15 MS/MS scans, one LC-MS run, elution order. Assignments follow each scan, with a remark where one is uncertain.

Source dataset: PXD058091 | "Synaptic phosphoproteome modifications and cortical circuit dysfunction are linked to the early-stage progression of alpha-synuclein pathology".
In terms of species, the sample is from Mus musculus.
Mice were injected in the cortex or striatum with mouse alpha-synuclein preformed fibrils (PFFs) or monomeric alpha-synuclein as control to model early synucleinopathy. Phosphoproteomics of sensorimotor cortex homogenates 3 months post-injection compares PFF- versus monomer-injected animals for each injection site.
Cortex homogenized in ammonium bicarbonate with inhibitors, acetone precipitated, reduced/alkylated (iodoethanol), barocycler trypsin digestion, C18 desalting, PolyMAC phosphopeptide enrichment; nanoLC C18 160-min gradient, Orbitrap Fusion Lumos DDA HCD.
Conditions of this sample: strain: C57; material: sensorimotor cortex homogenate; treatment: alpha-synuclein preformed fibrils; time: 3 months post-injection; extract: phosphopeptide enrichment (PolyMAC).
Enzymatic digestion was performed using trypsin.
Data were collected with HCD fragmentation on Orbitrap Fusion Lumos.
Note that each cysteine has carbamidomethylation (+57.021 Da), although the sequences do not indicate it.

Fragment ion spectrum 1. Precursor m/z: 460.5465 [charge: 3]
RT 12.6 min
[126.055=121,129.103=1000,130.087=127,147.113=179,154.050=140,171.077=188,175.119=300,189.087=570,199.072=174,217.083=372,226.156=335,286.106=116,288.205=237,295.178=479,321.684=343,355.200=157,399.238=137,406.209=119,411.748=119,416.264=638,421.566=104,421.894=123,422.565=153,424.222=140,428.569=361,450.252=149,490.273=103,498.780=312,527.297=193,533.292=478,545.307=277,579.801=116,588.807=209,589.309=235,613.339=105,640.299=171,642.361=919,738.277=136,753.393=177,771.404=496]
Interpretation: SES(ph)PKEPEQLR
Est. probability: 0.98
Could also be: none
Molecular formula: C54H91N16O24P | From protein: Heterogeneous nuclear ribonucleoprotein A1 (Hnrnpa1, P49312) | Protein's organism: Mus musculus | Neutral mass: 1378.618 Da
Interpreted peaks:
[126.055=121 "?",129.103=1000 "?",130.087=127 "?",147.113=179 "?",154.050=140 "?",171.077=188 "?",175.119=300 "y1",189.087=570 "a2",199.072=174 "b2-H2O",217.083=372 "b2",226.156=335 "internal PK",286.106=116 "b3-H3PO4",288.205=237 "y2",295.178=479 "?",321.684=343 "y5++",355.200=157 "internal PKE",399.238=137 "y3-NH3",406.209=119 "?",411.748=119 "?",416.264=638 "y3",421.566=104 "?",421.894=123 "?",422.565=153 "?",424.222=140 "?",428.569=361 "?",450.252=149 "y7++",490.273=103 "?",498.780=312 "y8++",527.297=193 "y4-H2O",533.292=478 "y9-H3PO4++",545.307=277 "y4",579.801=116 "?",588.807=209 "?",589.309=235 "?",613.339=105 "?",640.299=171 "b6-H3PO4",642.361=919 "y5",738.277=136 "b6",753.393=177 "y6-H2O",771.404=496 "y6"]

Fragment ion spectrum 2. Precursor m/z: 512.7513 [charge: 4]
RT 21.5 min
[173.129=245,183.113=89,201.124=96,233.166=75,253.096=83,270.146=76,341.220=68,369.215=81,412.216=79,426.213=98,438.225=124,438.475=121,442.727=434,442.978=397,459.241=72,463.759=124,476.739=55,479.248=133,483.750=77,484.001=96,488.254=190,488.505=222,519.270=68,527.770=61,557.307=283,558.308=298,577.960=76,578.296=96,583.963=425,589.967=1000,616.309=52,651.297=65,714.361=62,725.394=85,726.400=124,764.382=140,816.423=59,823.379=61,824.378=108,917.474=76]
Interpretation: SLPDRT(ph)PFHTSLHSGTSK
Est. probability: 0.75
Could also be: S(ph)LPDRTPFHTSLHSGTSK - 0.10
Too few site-determining ions to place the modification firmly.
From protein: Dematin (Dmtn, Q9WV69) | Protein's organism: Mus musculus | Neutral mass: 2046.976 Da
Interpreted peaks for the leading candidate:
[173.129=245 "a2",183.113=89 "b2-H2O",201.124=96 "b2",233.166=75 "?",253.096=83 "?",270.146=76 "?",341.220=68 "?",369.215=81 "?",412.216=79 "?",426.213=98 "?",438.225=124 "?",438.475=121 "?",442.727=434 "?",442.978=397 "?",459.241=72 "y9++",463.759=124 "?",476.739=55 "?",479.248=133 "y5",483.750=77 "?",484.001=96 "?",488.254=190 "precursor-H3PO4++++",488.505=222 "precursor-H3PO4++++ isotope",519.270=68 "?",527.770=61 "y10++",557.307=283 "?",558.308=298 "?",577.960=76 "?",578.296=96 "?",583.963=425 "?",589.967=1000 "?",616.309=52 "y6",651.297=65 "b11-H2O++",714.361=62 "?",725.394=85 "?",726.400=124 "?",764.382=140 "?",816.423=59 "y8",823.379=61 "?",824.378=108 "?",917.474=76 "y9"]

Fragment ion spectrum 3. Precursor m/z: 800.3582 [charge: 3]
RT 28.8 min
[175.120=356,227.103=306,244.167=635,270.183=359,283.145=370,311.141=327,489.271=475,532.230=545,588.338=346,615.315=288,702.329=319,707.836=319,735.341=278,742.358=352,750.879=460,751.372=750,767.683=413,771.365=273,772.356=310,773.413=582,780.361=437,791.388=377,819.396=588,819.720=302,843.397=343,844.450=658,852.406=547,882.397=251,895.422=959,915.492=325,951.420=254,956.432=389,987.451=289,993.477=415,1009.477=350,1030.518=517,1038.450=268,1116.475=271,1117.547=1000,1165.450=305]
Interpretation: STSDKPSS(ph)PESVSDAANAVSGTPK
Est. probability: 0.50
Could also be: STSDKPS(ph)SPESVSDAANAVSGTPK - 0.15; S(ph)TSDKPSSPESVSDAANAVSGTPK - 0.10; STS(ph)DKPSSPESVSDAANAVSGTPK - 0.05
Too few site-determining ions to place the modification firmly.
Neutral mass: 2398.053 Da
Interpreted peaks for the leading candidate:
[175.120=356 "?",227.103=306 "?",244.167=635 "y2",270.183=359 "?",283.145=370 "?",311.141=327 "?",489.271=475 "y5",532.230=545 "?",588.338=346 "y6",615.315=288 "?",702.329=319 "?",707.836=319 "y15-H2O++",735.341=278 "?",742.358=352 "?",750.879=460 "?",751.372=750 "?",767.683=413 "?",771.365=273 "?",772.356=310 "b8-H3PO4",773.413=582 "y8",780.361=437 "?",791.388=377 "?",819.396=588 "?",819.720=302 "?",843.397=343 "y18-H3PO4++",844.450=658 "y9",852.406=547 "?",882.397=251 "?",895.422=959 "?",915.492=325 "y10",951.420=254 "?",956.432=389 "?",987.451=289 "?",993.477=415 "?",1009.477=350 "?",1030.518=517 "y11",1038.450=268 "?",1116.475=271 "?",1117.547=1000 "y12",1165.450=305 "b11-H2O"]

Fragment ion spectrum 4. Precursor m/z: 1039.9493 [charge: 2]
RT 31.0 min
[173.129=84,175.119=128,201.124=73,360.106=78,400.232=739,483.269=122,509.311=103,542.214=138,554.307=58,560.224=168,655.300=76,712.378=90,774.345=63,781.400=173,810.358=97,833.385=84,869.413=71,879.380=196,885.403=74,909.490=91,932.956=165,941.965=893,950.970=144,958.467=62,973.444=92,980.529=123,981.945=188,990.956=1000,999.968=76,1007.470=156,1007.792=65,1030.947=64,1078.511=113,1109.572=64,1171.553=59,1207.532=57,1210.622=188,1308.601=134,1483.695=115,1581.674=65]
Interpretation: SIDDEITEAKS(ph)GTAT(ph)PQR
Est. probability: 0.98
Could also be: none
Molecular formula: C78H133N23O39P2 | From protein: 5'-AMP-activated protein kinase catalytic subunit alpha-1 (Prkaa1, Q5EG47) | Protein's organism: Mus musculus | Neutral mass: 2077.884 Da
Interpreted peaks:
[173.129=84 "a2",175.119=128 "y1",201.124=73 "b2",360.106=78 "internal DDE",400.232=739 "y3",483.269=122 "y4-H3PO4",509.311=103 "?",542.214=138 "b5-H2O",554.307=58 "y5-H3PO4",560.224=168 "b5",655.300=76 "b6-H2O",712.378=90 "y7-H3PO4",774.345=63 "b7",781.400=173 "?",810.358=97 "y7",833.385=84 "y15-H3PO4++",869.413=71 "?",879.380=196 "y8-H3PO4",885.403=74 "?",909.490=91 "?",932.956=165 "?",941.965=893 "?",950.970=144 "?",958.467=62 "?",973.444=92 "?",980.529=123 "?",981.945=188 "?",990.956=1000 "precursor-H3PO4++",999.968=76 "?",1007.470=156 "y9-H3PO4",1007.792=65 "?",1030.947=64 "precursor-H2O++",1078.511=113 "y10-H3PO4",1109.572=64 "?",1171.553=59 "b11-H3PO4",1207.532=57 "y11-H3PO4",1210.622=188 "?",1308.601=134 "y12-H3PO4",1483.695=115 "?",1581.674=65 "b15-H3PO4"]

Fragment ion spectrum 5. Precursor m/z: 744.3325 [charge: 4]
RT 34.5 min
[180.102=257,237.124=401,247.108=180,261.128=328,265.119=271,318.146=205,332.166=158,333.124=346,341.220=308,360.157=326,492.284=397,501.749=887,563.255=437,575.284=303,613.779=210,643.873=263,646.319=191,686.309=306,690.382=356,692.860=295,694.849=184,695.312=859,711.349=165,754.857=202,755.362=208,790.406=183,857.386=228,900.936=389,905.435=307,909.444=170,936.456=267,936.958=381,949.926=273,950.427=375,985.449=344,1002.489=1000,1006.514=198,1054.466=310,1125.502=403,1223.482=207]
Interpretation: M(ox)GQAGSTIS(ph)NSHAQPFDFPDDSQNAKK
Est. probability: 0.20
Could also be: M(ox)GQAGS(ph)TISNSHAQPFDFPDDSQNAKK - 0.20; M(ox)GQAGSTISNS(ph)HAQPFDFPDDSQNAKK - 0.15; M(ox)GQAGST(ph)ISNSHAQPFDFPDDSQNAKK - 0.10
Too few site-determining ions to place the modification firmly.
Neutral mass: 2973.301 Da
Interpreted peaks for the leading candidate:
[180.102=257 "?",237.124=401 "?",247.108=180 "?",261.128=328 "?",265.119=271 "?",318.146=205 "?",332.166=158 "?",333.124=346 "b3",341.220=308 "?",360.157=326 "internal PFD",492.284=397 "?",501.749=887 "y9++",563.255=437 "?",575.284=303 "y10++",613.779=210 "?",643.873=263 "?",646.319=191 "?",686.309=306 "?",690.382=356 "?",692.860=295 "?",694.849=184 "?",695.312=859 "?",711.349=165 "?",754.857=202 "y13++",755.362=208 "y13++ isotope",790.406=183 "y7",857.386=228 "?",900.936=389 "?",905.435=307 "y8",909.444=170 "?",936.456=267 "?",936.958=381 "?",949.926=273 "?",950.427=375 "?",985.449=344 "?",1002.489=1000 "y9",1006.514=198 "?",1054.466=310 "?",1125.502=403 "?",1223.482=207 "?"]

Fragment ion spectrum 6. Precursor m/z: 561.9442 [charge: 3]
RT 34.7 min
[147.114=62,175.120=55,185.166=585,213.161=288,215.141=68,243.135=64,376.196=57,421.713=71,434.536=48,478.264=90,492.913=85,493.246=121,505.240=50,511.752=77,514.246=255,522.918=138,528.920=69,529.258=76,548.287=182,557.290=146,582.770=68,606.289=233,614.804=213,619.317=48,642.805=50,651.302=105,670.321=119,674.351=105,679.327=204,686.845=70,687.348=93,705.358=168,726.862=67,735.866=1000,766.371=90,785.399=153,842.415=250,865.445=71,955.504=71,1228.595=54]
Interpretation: GEAGREELGSNSPPQR
Est. probability: 0.90
Could also be: none
Molecular formula: C67H110N24O27 | From protein: Dipeptidylpeptidase 10 (Dpp10, D3Z5I7) | Protein's organism: Mus musculus | Neutral mass: 1682.811 Da
Interpreted peaks:
[147.114=62 "?",175.120=55 "y1",185.166=585 "?",213.161=288 "?",215.141=68 "?",243.135=64 "?",376.196=57 "?",421.713=71 "y8++",434.536=48 "?",478.264=90 "y9++",492.913=85 "?",493.246=121 "?",505.240=50 "?",511.752=77 "?",514.246=255 "?",522.918=138 "?",528.920=69 "?",529.258=76 "?",548.287=182 "?",557.290=146 "?",582.770=68 "?",606.289=233 "?",614.804=213 "?",619.317=48 "?",642.805=50 "b13++",651.302=105 "?",670.321=119 "?",674.351=105 "?",679.327=204 "?",686.845=70 "?",687.348=93 "?",705.358=168 "y13-NH3++",726.862=67 "?",735.866=1000 "?",766.371=90 "?",785.399=153 "y7",842.415=250 "b8",865.445=71 "?",955.504=71 "y9",1228.595=54 "?"]

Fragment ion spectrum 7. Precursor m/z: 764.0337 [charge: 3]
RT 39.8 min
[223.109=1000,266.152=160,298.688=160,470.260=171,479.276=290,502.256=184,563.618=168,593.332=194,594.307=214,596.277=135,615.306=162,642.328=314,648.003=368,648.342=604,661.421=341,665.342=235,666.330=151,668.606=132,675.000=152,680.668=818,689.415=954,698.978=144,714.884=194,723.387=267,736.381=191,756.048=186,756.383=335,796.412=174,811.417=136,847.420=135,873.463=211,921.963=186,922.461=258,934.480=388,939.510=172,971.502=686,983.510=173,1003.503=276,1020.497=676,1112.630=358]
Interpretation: SYPSVNIHYKS(ph)PTAAGFSQR
Est. probability: 0.90
Could also be: none
Molecular formula: C99H149N28O33P | From protein: C-Jun-amino-terminal kinase-interacting protein 3 (Mapk8ip3, Q9ESN9) | Protein's organism: Mus musculus | Neutral mass: 2289.079 Da
Interpreted peaks:
[223.109=1000 "a2",266.152=160 "?",298.688=160 "?",470.260=171 "?",479.276=290 "?",502.256=184 "y10-H3PO4++",563.618=168 "?",593.332=194 "?",594.307=214 "y5",596.277=135 "?",615.306=162 "?",642.328=314 "?",648.003=368 "?",648.342=604 "?",661.421=341 "?",665.342=235 "y6",666.330=151 "?",668.606=132 "?",675.000=152 "?",680.668=818 "y18+++",689.415=954 "?",698.978=144 "?",714.884=194 "?",723.387=267 "?",736.381=191 "y7",756.048=186 "?",756.383=335 "?",796.412=174 "?",811.417=136 "?",847.420=135 "?",873.463=211 "?",921.963=186 "?",922.461=258 "?",934.480=388 "y9",939.510=172 "?",971.502=686 "y18-H3PO4++",983.510=173 "?",1003.503=276 "y10-H3PO4",1020.497=676 "y18++",1112.630=358 "?"]

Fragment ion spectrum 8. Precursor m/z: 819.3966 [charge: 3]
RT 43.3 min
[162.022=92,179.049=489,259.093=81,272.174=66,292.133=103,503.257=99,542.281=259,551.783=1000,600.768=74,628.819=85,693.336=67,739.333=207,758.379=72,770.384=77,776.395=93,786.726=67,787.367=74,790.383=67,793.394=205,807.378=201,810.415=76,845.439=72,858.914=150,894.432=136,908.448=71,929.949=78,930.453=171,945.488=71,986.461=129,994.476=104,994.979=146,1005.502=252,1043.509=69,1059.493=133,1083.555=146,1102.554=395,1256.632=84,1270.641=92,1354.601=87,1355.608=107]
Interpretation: GPESPQKT(ph)PPSPAPPSFEEQLR
Est. probability: 0.70
Could also be: GPESPQKTPPS(ph)PAPPSFEEQLR - 0.10; GPES(ph)PQKTPPSPAPPSFEEQLR - 0.05
Too few site-determining ions to place the modification firmly.
From protein: Ankyrin repeat domain-containing protein 13D (Ankrd13d, Q6PD24) | Protein's organism: Mus musculus | Neutral mass: 2455.168 Da
Interpreted peaks for the leading candidate:
[162.022=92 "?",179.049=489 "?",259.093=81 "internal EE",272.174=66 "?",292.133=103 "?",503.257=99 "y8++",542.281=259 "?",551.783=1000 "y9++",600.768=74 "?",628.819=85 "b13-H3PO4++",693.336=67 "?",739.333=207 "?",758.379=72 "?",770.384=77 "?",776.395=93 "y14++",786.726=67 "precursor-H3PO4+++",787.367=74 "?",790.383=67 "?",793.394=205 "?",807.378=201 "?",810.415=76 "?",845.439=72 "?",858.914=150 "?",894.432=136 "?",908.448=71 "y7",929.949=78 "?",930.453=171 "?",945.488=71 "?",986.461=129 "y17-NH3++",994.476=104 "?",994.979=146 "y17++",1005.502=252 "y8",1043.509=69 "y18++",1059.493=133 "?",1083.555=146 "?",1102.554=395 "y9",1256.632=84 "b13-H3PO4",1270.641=92 "y11",1354.601=87 "b13",1355.608=107 "b13 isotope"]

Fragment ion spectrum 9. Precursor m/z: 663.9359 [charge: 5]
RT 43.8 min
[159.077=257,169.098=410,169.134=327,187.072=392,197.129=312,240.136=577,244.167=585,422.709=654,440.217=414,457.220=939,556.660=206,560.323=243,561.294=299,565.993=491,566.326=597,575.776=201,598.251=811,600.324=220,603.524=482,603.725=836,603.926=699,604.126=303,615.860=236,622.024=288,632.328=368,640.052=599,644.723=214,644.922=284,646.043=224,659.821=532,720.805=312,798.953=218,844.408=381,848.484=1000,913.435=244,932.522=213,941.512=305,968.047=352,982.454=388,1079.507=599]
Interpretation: ADPVLLNNHSNLKPAPTVPAAPSS(ph)PDATSEPK
Est. probability: 0.90
Could also be: none
Molecular formula: C141H228N39O51P | From protein: Cell cycle exit and neuronal differentiation protein 1 (Cend1, Q9JKC6) | Protein's organism: Mus musculus | Neutral mass: 3314.643 Da
Interpreted peaks:
[159.077=257 "a2",169.098=410 "?",169.134=327 "?",187.072=392 "b2",197.129=312 "?",240.136=577 "internal PAA",244.167=585 "y2",422.709=654 "y8++",440.217=414 "?",457.220=939 "y9-H3PO4++",556.660=206 "?",560.323=243 "?",561.294=299 "y5",565.993=491 "?",566.326=597 "?",575.776=201 "?",598.251=811 "y11++",600.324=220 "?",603.524=482 "?",603.725=836 "?",603.926=699 "?",604.126=303 "?",615.860=236 "?",622.024=288 "?",632.328=368 "y6",640.052=599 "?",644.723=214 "?",644.922=284 "?",646.043=224 "?",659.821=532 "?",720.805=312 "?",798.953=218 "?",844.408=381 "y8",848.484=1000 "?",913.435=244 "y9-H3PO4",932.522=213 "?",941.512=305 "b18++",968.047=352 "?",982.454=388 "?",1079.507=599 "?"]

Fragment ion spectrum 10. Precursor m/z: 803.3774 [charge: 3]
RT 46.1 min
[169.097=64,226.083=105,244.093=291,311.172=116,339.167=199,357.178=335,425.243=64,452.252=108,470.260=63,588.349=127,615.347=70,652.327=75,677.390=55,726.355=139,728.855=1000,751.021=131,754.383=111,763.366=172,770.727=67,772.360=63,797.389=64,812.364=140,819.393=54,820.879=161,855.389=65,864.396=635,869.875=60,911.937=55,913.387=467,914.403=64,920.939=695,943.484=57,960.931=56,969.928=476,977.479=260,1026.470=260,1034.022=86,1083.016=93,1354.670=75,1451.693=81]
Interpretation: ENLLLSDS(ph)PPCRENDAIQTR
Est. probability: 0.90
Could also be: none
Molecular formula: C95H159N30O39PS | From protein: Rho-associated protein kinase 2 (Rock2, P70336) | Protein's organism: Mus musculus | Neutral mass: 2407.110 Da
Interpreted peaks:
[169.097=64 "?",226.083=105 "b2-H2O",244.093=291 "b2",311.172=116 "?",339.167=199 "b3-H2O",357.178=335 "b3",425.243=64 "?",452.252=108 "b4-H2O",470.260=63 "b4",588.349=127 "y5",615.347=70 "?",652.327=75 "?",677.390=55 "?",726.355=139 "?",728.855=1000 "y12++",751.021=131 "?",754.383=111 "?",763.366=172 "y13-H3PO4++",770.727=67 "?",772.360=63 "?",797.389=64 "?",812.364=140 "y13++",819.393=54 "?",820.879=161 "y14-H3PO4++",855.389=65 "?",864.396=635 "y15-H3PO4++",869.875=60 "y14++",911.937=55 "?",913.387=467 "y15++",914.403=64 "?",920.939=695 "y16-H3PO4++",943.484=57 "?",960.931=56 "y16-H2O++",969.928=476 "y16++",977.479=260 "y17-H3PO4++",1026.470=260 "y17++",1034.022=86 "y18-H3PO4++",1083.016=93 "y18++",1354.670=75 "?",1451.693=81 "?"]

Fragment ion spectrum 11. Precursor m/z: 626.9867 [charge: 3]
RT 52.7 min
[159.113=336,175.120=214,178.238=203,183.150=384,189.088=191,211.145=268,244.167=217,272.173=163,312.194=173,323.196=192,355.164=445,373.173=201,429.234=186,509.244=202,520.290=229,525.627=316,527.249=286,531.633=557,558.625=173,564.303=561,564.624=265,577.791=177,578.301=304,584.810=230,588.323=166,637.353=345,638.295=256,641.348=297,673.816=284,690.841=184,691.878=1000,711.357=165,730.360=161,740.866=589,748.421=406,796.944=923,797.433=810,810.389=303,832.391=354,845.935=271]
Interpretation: STPLTLEIS(ph)PDNSLRR
Est. probability: 0.99
Could also be: none
Molecular formula: C76H132N23O30P | From protein: E3 ubiquitin-protein ligase PDZRN3 (Pdzrn3, Q69ZS0) | Protein's organism: Mus musculus | Neutral mass: 1877.938 Da
Interpreted peaks:
[159.113=336 "?",175.120=214 "y1",178.238=203 "?",183.150=384 "?",189.088=191 "b2",211.145=268 "?",244.167=217 "?",272.173=163 "?",312.194=173 "internal TPL",323.196=192 "y5++",355.164=445 "?",373.173=201 "?",429.234=186 "y7++",509.244=202 "?",520.290=229 "y9-H3PO4++",525.627=316 "?",527.249=286 "internal PDNSL",531.633=557 "?",558.625=173 "?",564.303=561 "?",564.624=265 "?",577.791=177 "?",578.301=304 "?",584.810=230 "y10-H3PO4++",588.323=166 "?",637.353=345 "?",638.295=256 "?",641.348=297 "y11-H3PO4++",673.816=284 "?",690.841=184 "?",691.878=1000 "y12-H3PO4++",711.357=165 "?",730.360=161 "?",740.866=589 "y12++",748.421=406 "y13-H3PO4++",796.944=923 "y14-H3PO4++",797.433=810 "?",810.389=303 "?",832.391=354 "?",845.935=271 "y14++"]

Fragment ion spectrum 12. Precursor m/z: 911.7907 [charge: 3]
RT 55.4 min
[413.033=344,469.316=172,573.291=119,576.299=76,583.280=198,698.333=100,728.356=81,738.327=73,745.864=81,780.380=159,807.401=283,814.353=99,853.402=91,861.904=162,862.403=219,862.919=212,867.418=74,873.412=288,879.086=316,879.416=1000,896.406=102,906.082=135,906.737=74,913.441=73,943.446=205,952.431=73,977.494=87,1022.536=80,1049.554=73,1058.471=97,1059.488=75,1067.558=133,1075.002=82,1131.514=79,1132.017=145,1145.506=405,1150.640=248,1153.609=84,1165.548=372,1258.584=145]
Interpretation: KLQVPTPEEMSNLTPESS(ph)PELAKK
Est. probability: 0.45
Could also be: KLQVPTPEEMSNLTPES(ph)SPELAKK - 0.15
Too few site-determining ions to place the modification firmly.
Neutral mass: 2732.350 Da
Interpreted peaks for the leading candidate:
[413.033=344 "?",469.316=172 "b4",573.291=119 "?",576.299=76 "?",583.280=198 "y10++",698.333=100 "?",728.356=81 "?",738.327=73 "?",745.864=81 "?",780.380=159 "?",807.401=283 "y15-H3PO4++",814.353=99 "?",853.402=91 "?",861.904=162 "?",862.403=219 "?",862.919=212 "?",867.418=74 "?",873.412=288 "?",879.086=316 "?",879.416=1000 "?",896.406=102 "?",906.082=135 "?",906.737=74 "?",913.441=73 "?",943.446=205 "?",952.431=73 "?",977.494=87 "?",1022.536=80 "b9",1049.554=73 "?",1058.471=97 "?",1059.488=75 "?",1067.558=133 "y10-H3PO4",1075.002=82 "?",1131.514=79 "?",1132.017=145 "?",1145.506=405 "?",1150.640=248 "?",1153.609=84 "b10",1165.548=372 "y10",1258.584=145 "?"]

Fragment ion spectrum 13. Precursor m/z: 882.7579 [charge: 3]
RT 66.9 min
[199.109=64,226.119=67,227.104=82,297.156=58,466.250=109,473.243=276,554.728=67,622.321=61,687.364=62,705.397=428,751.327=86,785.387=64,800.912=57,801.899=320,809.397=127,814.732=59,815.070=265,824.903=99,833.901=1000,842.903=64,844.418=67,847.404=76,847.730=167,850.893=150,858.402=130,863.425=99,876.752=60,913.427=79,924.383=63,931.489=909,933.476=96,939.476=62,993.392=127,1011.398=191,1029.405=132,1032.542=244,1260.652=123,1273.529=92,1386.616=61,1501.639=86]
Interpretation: RVSGGSGS(ph)SSSPFLDLTPEPGAAVYK
Est. probability: 0.20
Could also be: RVSGGS(ph)GSSSSPFLDLTPEPGAAVYK - 0.20; RVSGGSGSS(ph)SSPFLDLTPEPGAAVYK - 0.15; RVS(ph)GGSGSSSSPFLDLTPEPGAAVYK - 0.15
Too few site-determining ions to place the modification firmly.
Neutral mass: 2645.252 Da
Interpreted peaks for the leading candidate:
[199.109=64 "internal TP",226.119=67 "internal PGA",227.104=82 "internal PE",297.156=58 "internal PGAA",466.250=109 "y9++",473.243=276 "internal PFLD",554.728=67 "b12-H2O++",622.321=61 "y12-NH3++",687.364=62 "?",705.397=428 "y7",751.327=86 "b15++",785.387=64 "?",800.912=57 "?",801.899=320 "?",809.397=127 "b17-H3PO4++",814.732=59 "?",815.070=265 "?",824.903=99 "?",833.901=1000 "?",842.903=64 "?",844.418=67 "?",847.404=76 "?",847.730=167 "?",850.893=150 "?",858.402=130 "?",863.425=99 "?",876.752=60 "precursor-H2O+++",913.427=79 "?",924.383=63 "?",931.489=909 "y9",933.476=96 "?",939.476=62 "?",993.392=127 "?",1011.398=191 "b11-H2O",1029.405=132 "b11",1032.542=244 "y10",1260.652=123 "y12",1273.529=92 "b13",1386.616=61 "b14",1501.639=86 "b15"]

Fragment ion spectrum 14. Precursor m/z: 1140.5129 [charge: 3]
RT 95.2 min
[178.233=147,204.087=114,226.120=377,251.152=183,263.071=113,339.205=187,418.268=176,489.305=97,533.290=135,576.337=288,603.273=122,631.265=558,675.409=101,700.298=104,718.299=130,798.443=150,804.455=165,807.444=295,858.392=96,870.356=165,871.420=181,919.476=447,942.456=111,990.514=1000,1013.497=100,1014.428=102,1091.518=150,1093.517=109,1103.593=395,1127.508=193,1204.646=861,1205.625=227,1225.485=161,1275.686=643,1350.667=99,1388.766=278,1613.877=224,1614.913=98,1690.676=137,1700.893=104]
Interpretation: HLS(ph)NVSSTGSIDM(ox)VDS(ph)PQLATLADEVSASLAK
Est. probability: 0.25
Could also be: HLS(ph)NVSS(ph)TGSIDM(ox)VDSPQLATLADEVSASLAK - 0.20; HLS(ph)NVSSTGS(ph)IDM(ox)VDSPQLATLADEVSASLAK - 0.20; HLS(ph)NVSST(ph)GSIDM(ox)VDSPQLATLADEVSASLAK - 0.15
Too few site-determining ions to place the modification firmly.
From protein: Microtubule-associated protein tau (Mapt, P10637) | Protein's organism: Mus musculus | Neutral mass: 3418.517 Da
Interpreted peaks for the leading candidate:
[178.233=147 "?",204.087=114 "?",226.120=377 "internal PQ",251.152=183 "b2",263.071=113 "internal DM(ox)",339.205=187 "internal PQL",418.268=176 "y4",489.305=97 "y5",533.290=135 "b5-H3PO4",576.337=288 "y6",603.273=122 "?",631.265=558 "b5",675.409=101 "y7",700.298=104 "?",718.299=130 "b6",798.443=150 "y16-H2O++",804.455=165 "y8",807.444=295 "y16++",858.392=96 "?",870.356=165 "?",871.420=181 "?",919.476=447 "y9",942.456=111 "?",990.514=1000 "y10",1013.497=100 "?",1014.428=102 "?",1091.518=150 "?",1093.517=109 "?",1103.593=395 "y11",1127.508=193 "?",1204.646=861 "y12",1205.625=227 "?",1225.485=161 "?",1275.686=643 "y13",1350.667=99 "?",1388.766=278 "y14",1613.877=224 "y16",1614.913=98 "?",1690.676=137 "?",1700.893=104 "?"]

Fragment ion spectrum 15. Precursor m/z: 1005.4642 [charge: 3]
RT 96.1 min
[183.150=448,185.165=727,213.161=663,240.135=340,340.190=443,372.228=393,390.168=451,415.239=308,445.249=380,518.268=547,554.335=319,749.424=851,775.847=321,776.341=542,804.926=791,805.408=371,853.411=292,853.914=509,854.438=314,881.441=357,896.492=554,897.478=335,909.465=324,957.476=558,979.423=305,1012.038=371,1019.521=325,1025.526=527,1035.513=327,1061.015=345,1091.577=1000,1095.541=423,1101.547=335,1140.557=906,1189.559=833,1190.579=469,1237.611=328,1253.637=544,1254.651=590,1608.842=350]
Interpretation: MKES(ph)ETFSDSSPIEIIDEFPTFVSAK
Est. probability: 0.25
Could also be: MKESETFSDSS(ph)PIEIIDEFPTFVSAK - 0.20; MKESETFS(ph)DSSPIEIIDEFPTFVSAK - 0.15; MKESETFSDS(ph)SPIEIIDEFPTFVSAK - 0.15
Too few site-determining ions to place the modification firmly.
Neutral mass: 3013.371 Da
Interpreted peaks for the leading candidate:
[183.150=448 "?",185.165=727 "?",213.161=663 "?",240.135=340 "?",340.190=443 "?",372.228=393 "?",390.168=451 "?",415.239=308 "?",445.249=380 "?",518.268=547 "?",554.335=319 "?",749.424=851 "y7",775.847=321 "b14-H3PO4++",776.341=542 "?",804.926=791 "y14++",805.408=371 "?",853.411=292 "?",853.914=509 "?",854.438=314 "?",881.441=357 "?",896.492=554 "y8",897.478=335 "?",909.465=324 "?",957.476=558 "?",979.423=305 "?",1012.038=371 "?",1019.521=325 "?",1025.526=527 "y9",1035.513=327 "?",1061.015=345 "?",1091.577=1000 "?",1095.541=423 "?",1101.547=335 "?",1140.557=906 "y10",1189.559=833 "?",1190.579=469 "?",1237.611=328 "?",1253.637=544 "y11",1254.651=590 "y11 isotope",1608.842=350 "y14"]